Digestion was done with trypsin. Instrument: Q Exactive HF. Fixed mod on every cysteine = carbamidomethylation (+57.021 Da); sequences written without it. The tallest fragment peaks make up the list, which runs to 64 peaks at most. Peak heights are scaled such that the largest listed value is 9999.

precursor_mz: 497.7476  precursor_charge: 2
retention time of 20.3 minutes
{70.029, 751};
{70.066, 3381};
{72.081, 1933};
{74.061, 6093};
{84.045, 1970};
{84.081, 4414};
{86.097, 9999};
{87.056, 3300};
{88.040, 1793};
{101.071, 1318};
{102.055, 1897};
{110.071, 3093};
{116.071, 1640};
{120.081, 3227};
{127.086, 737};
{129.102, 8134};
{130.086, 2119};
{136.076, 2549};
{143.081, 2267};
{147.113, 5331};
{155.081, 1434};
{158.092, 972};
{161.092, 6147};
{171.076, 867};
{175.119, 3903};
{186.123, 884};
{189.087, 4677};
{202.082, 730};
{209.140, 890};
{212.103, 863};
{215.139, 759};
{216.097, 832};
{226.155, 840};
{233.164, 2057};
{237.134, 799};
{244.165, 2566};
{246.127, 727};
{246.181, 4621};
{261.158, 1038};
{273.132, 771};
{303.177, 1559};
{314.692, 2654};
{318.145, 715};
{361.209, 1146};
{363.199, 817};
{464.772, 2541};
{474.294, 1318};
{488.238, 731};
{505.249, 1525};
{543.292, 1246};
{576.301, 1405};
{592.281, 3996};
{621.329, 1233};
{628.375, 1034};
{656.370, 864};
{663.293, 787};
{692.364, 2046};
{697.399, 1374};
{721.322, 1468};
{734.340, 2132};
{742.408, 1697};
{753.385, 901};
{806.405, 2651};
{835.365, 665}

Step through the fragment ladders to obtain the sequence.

Precursor m/z = 497.7476, charge = 2+, neutral mass = 993.481 Da.

y series from the C-terminal end, starting value H2O + H+ (19.018):
y1 147.113: +128.095 = K
y2 246.181: +99.068 = V
y3 361.209: +115.028 = D
y4 474.294: +113.085 = L/I
y5 621.329: +147.035 = M(+15.99)
y6 692.364: +71.035 = A
y7 806.405: +114.041 = N
Between the last y ion and the whole peptide (MH+): 188.08 = a gap consistent with S + T

From these steps alone: (188.08 Da)NAM[+15.9949]LDVK. L = Leu or Ile.

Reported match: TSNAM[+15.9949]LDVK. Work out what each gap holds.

Gap 188.08 -> TS (188.080)
Peptide mass: 993.480 Da (calculated).

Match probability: 99%
Fragment matches: 72.081 is immonium V, 74.061 is a1, 84.081 is immonium K-NH3, 86.097 is immonium L/I, 87.056 is immonium N, 88.040 is immonium D, 129.102 is y1-H2O, 130.086 is y1-NH3, 147.113 is y1, 161.092 is a2, 171.076 is b2-H2O, 189.087 is b2, 246.181 is y2, 361.209 is y3, 474.294 is y4, 621.329 is y5, 692.364 is y6, 742.408 is y7-CH4SO, 806.405 is y7